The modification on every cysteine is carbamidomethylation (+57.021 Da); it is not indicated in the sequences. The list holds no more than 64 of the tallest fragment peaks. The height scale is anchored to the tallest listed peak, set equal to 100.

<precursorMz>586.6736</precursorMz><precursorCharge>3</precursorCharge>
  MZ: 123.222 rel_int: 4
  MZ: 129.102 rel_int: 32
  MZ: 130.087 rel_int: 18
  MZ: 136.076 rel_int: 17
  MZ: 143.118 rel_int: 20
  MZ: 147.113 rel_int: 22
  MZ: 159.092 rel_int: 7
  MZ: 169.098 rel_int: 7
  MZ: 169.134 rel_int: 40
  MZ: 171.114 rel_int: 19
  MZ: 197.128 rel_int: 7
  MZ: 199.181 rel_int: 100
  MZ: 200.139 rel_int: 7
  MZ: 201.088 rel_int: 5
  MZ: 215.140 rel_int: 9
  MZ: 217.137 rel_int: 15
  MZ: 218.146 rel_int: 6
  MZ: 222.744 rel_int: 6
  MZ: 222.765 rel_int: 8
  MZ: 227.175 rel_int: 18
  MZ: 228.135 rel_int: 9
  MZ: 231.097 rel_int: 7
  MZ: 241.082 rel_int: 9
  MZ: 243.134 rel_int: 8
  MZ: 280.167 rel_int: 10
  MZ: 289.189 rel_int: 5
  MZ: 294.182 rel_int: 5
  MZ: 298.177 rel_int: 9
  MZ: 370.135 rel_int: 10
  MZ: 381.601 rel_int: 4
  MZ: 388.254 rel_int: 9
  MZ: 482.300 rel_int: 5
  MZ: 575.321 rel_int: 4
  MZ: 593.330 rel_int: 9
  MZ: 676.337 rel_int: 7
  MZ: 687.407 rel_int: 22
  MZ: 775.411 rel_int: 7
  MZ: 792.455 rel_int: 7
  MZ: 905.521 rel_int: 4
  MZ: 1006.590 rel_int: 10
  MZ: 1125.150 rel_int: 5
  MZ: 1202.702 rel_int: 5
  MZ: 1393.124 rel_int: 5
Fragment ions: 147.113 y(1)+; 294.182 y(2)+; 593.330 y(5)+; 792.455 y(7)+; 1006.590 y(9)+; 1202.702 y(11)+; 227.175 b(2)+; 129.102 y(1)-H2O+; 130.087 y(1)-NH3+; 575.321 y(5)-H2O+; 199.181 a(2)+; 280.167 internal-PVT-H2O; 298.177 internal-PVT; 482.300 internal-PVTIA
First choice: IIEEAPVTIAKPTTFK (confidence 0.90)
Calculated mass: 1756.9975 Da; Precursor mass error: +0.8 ppm; Bond coverage: 7 of 15; Protein match: Biotin carboxylase (SMACR_09567, A0A8S8ZG96); Protein positions: 320-335; Precursor neutral mass: 1756.999 Da; Stretches of unproven order: E3-A5, P6-V7, T8-I9, A10-K11, P12-T14

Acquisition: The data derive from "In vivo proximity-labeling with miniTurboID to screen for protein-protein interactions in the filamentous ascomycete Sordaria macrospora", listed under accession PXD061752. organism=Sordaria macrospora. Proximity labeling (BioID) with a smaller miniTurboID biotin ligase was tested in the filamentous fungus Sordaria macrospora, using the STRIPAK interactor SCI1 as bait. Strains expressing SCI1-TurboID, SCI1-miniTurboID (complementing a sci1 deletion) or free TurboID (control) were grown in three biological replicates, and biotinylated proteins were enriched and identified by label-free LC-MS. Experimental condition: material: mycelium, biotin affinity-enriched proteins; medium: Biomalt maize medium. The protein sample was treated with trypsin for digestion. These spectra were measured on Q Exactive HF. The software merged each recognised isotope cluster into one peak at charge 1.